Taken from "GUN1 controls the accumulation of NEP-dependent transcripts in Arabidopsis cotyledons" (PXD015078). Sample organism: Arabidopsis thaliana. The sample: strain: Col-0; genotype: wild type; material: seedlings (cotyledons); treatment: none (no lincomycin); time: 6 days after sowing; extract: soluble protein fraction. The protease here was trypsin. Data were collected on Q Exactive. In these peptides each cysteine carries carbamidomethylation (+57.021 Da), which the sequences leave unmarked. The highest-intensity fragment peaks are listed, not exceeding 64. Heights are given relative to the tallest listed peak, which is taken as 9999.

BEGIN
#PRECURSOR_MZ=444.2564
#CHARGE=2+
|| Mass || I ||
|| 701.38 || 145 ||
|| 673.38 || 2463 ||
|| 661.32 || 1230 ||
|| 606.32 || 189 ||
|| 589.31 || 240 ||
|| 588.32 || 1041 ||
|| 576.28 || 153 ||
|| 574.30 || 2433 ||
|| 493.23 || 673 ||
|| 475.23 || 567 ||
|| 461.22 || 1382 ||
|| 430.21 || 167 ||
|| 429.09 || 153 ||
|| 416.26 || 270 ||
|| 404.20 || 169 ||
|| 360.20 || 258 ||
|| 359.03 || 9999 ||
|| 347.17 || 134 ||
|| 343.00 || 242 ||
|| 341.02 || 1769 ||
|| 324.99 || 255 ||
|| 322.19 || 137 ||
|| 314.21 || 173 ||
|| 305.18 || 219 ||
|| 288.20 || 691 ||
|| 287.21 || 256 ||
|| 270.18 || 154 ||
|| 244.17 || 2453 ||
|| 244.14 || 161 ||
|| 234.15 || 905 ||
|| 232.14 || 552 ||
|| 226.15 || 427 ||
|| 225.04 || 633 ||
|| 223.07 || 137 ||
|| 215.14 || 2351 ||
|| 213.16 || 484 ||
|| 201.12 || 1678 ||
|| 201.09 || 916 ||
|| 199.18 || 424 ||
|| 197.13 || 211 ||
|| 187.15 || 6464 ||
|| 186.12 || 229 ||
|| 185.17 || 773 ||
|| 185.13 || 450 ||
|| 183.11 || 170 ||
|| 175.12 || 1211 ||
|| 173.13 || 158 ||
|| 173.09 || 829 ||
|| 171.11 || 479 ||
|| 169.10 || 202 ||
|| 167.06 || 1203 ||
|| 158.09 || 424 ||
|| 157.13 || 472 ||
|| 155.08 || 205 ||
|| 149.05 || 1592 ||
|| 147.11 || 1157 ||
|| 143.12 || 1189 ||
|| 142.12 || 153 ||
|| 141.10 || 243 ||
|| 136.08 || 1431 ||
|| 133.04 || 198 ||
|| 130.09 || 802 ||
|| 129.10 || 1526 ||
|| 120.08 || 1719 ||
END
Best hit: TLVIGCPK
Confidence: 99%
Modified residues: only the fixed ones
Formula: C39H70N10O11S
Monoisotopic mass: 886.4946 Da
Error: +4.1 ppm
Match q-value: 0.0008
Precursor neutral mass: 886.498 Da
Identified fragments: 147.11 is y1, 244.17 is y2, 404.20 is y3, 461.22 is y4, 574.30 is y5, 673.38 is y6, 215.14 is b2, 314.21 is b3, 129.10 is y1-H2O, 130.09 is y1-NH3, 226.15 is y2-H2O, 197.13 is b2-H2O, 187.15 is a2, 430.21 is internal VIGC, 133.04 is C(cam) immonium